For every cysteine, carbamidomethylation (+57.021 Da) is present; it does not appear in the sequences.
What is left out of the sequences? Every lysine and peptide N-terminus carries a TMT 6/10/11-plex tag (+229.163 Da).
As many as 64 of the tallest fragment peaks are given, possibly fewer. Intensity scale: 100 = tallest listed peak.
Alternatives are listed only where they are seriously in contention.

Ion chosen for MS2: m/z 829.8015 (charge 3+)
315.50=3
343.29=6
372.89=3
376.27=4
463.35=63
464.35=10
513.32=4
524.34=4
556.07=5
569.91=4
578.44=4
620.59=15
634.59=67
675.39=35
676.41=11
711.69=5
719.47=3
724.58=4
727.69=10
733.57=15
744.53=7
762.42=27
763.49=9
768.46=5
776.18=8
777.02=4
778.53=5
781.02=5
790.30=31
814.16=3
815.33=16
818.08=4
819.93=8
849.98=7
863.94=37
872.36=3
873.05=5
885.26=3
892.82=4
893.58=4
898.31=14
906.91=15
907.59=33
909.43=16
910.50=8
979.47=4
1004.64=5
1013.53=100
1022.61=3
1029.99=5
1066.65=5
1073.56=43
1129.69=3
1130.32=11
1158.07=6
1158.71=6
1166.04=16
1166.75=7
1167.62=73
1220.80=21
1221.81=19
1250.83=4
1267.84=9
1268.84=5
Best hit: ISTGRPPSLEPTLFSPDSK
Match probability: 99%
Alternative assignments: n/a
Elemental formula: C106[13C]8H185N25[15N]2O34 | Calculated monoisotopic mass: 2486.3786 Da | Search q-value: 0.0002 | Protein: WD40 repeat protein (PAPYR_3362, A0ABQ8UMF2) | Taxon: Paratrimastix pyriformis | Neutral mass: 2486.383 Da
Matched peaks: b1 at 343.29, y1 at 376.27, y2 at 463.35, y2 13C at 464.35, b9++ at 569.91, y3 at 578.44, b10++ at 634.59, y4 at 675.39, y4 13C at 676.41, b12++ at 733.57, b5 at 744.53, y5 at 762.42, y5 13C at 763.49, b13-H2O++ at 781.02, b13++ at 790.30, b15-H2O++ at 898.31, b15++ at 906.91, y6 at 909.43, y6 13C at 910.50, b17++ at 1013.53, y7 at 1022.61, y18++ at 1073.56, y9 at 1220.80, y9 13C at 1221.81, b10 at 1267.84, b10 13C at 1268.84

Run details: The sample derives from Paratrimastix pyriformis. Conditions of this sample: material: cells; tmt channels: differential centrifugation subcellular fractions (LOPIT). The peptides come from proteins digested with trypsin. Measured on Orbitrap Fusion (CID). Fragment masses are of low resolution, good to about 0.5 m/z.